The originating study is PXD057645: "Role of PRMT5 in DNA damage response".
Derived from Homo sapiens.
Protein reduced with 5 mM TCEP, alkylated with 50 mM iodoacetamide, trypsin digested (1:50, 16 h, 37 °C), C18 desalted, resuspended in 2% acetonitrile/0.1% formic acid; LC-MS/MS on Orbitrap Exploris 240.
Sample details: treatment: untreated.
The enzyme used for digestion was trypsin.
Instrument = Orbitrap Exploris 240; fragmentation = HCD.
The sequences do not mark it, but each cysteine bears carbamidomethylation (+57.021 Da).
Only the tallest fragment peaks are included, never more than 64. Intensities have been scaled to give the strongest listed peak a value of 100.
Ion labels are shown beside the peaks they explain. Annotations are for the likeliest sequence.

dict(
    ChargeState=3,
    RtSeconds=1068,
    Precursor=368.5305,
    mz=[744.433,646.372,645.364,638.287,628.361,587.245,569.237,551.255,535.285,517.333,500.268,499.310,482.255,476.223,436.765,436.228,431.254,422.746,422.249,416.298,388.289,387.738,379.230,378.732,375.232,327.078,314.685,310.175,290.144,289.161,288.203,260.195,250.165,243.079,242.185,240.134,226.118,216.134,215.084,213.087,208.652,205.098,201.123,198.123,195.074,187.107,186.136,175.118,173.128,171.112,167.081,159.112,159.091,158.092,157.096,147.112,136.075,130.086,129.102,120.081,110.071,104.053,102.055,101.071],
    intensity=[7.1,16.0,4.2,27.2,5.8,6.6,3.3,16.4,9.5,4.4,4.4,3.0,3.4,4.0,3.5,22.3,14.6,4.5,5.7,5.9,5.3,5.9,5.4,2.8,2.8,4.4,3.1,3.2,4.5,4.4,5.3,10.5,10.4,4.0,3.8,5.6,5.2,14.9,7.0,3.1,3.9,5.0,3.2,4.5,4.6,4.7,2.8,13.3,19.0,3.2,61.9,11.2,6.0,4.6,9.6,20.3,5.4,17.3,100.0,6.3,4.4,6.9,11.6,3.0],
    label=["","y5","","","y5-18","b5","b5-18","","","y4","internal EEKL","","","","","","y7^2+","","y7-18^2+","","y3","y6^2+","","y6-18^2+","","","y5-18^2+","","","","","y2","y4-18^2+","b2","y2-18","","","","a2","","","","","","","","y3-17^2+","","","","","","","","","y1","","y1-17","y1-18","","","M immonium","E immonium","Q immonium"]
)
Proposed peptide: [Gln->pyro-Glu]-QMSKEEKLK (99%)
PTMs: cyclisation to pyroglutamate on the N-terminus
Elemental formula: C47H82N12O16S
Intensity explained: 45%
Bonds covered: 7 of 8
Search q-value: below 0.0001
Organism: Homo sapiens